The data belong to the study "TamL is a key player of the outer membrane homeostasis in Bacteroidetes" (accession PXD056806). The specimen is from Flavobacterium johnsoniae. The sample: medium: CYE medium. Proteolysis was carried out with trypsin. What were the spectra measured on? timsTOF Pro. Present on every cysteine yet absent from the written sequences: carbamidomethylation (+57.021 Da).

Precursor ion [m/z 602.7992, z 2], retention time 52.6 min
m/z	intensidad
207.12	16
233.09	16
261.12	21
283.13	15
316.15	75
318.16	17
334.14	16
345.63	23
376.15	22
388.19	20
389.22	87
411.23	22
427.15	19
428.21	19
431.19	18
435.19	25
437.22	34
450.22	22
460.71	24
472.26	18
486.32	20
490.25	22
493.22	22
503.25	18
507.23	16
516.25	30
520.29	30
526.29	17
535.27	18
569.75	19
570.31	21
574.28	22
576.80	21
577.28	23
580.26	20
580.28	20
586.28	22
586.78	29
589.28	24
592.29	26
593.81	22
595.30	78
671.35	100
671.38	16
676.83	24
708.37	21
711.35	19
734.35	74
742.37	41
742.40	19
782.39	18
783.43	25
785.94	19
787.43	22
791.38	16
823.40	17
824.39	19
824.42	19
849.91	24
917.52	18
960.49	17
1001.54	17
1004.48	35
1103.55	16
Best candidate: TVDFAPYKTY (prob. 99%)
Chemical formula: C58H81N11O17
Monoisotopic mass: 1203.5812 Da
Error: +2.2 ppm
Intensity explained: 29%
Bond coverage: 8 of 9
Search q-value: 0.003
Protein: DUF4136 domain-containing protein (SAMN05444388_11386, A0A1M6S526)
Location: 30-39
Species: Flavobacterium johnsoniae
Specificity: one end was not made by the enzyme
Stretches of unproven order: T9-Y10
What each peak is:
283.13 y2
411.23 y3
574.28 y4
671.35 y5
742.37 y6
1004.48 y8
1103.55 y9
316.15 b3
516.25 b5-H2O
503.25 b9-H2O(2+)
389.22 int PYK
431.19 int DFAP